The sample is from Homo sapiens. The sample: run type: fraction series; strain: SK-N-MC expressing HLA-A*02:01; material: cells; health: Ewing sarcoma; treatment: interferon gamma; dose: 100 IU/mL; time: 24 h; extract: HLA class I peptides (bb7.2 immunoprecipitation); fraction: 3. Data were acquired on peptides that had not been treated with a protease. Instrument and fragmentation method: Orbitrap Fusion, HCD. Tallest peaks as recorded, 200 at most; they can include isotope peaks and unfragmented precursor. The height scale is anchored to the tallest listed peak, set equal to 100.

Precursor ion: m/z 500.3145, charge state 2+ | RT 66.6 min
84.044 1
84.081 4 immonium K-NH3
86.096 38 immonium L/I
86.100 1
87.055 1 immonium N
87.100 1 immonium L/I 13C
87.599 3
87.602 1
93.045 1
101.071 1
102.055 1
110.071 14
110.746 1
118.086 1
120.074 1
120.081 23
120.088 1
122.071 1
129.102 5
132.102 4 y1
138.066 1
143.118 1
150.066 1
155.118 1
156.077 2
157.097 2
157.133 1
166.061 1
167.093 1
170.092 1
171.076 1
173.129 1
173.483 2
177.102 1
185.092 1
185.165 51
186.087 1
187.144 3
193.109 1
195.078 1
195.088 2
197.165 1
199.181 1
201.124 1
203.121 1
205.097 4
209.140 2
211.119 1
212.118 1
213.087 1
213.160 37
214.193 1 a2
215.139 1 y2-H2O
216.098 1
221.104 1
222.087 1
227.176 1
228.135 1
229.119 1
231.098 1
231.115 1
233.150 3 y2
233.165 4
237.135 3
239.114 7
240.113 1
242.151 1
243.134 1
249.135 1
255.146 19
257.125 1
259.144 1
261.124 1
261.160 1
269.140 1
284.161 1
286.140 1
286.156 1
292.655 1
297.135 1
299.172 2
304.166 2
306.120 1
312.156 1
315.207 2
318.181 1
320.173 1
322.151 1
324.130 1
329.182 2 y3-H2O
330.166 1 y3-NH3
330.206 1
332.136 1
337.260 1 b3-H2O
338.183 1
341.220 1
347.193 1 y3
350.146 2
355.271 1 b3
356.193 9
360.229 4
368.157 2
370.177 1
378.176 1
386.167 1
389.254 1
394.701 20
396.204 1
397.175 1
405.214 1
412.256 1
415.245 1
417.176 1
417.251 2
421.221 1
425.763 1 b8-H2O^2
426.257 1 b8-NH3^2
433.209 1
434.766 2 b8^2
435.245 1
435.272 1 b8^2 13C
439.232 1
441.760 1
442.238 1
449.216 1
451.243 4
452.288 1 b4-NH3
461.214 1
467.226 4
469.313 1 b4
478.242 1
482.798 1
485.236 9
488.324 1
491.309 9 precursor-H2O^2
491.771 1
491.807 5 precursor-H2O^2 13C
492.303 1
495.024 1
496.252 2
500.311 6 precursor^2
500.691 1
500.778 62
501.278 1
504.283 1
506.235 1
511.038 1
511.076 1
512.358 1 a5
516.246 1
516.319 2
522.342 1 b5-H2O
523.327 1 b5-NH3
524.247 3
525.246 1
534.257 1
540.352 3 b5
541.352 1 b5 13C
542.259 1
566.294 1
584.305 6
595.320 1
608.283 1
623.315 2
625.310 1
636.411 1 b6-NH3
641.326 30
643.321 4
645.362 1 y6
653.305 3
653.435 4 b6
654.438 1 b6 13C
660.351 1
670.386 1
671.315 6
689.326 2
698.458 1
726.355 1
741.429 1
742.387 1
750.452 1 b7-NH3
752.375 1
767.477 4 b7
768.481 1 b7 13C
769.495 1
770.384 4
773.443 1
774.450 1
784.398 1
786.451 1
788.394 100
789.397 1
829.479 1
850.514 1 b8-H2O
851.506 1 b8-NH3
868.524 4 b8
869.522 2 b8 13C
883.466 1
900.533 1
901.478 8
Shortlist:
  KLLNAINTL: fairly high, 90%
Modifications: none; Calculated monoisotopic mass: 998.6124 Da; Bonds covered: 6 of 8; Protein match: E3 ubiquitin-protein ligase DZIP3 (DZIP3, Q86Y13); Location: 56-64; Protein's organism: Homo sapiens; Neutral mass: 998.614 Da; Order not fixed by the main ion series: K1-L3
Probable second peptide in the scan: VLFGVETHV (2+), giving y1 118.09, b2 213.16, y2 255.15, y3 356.19, b3 360.23, b4 417.25, y4 485.24, b5 516.32, y5 584.31, y6 641.33, y7 788.39, b8 883.47, y8 901.48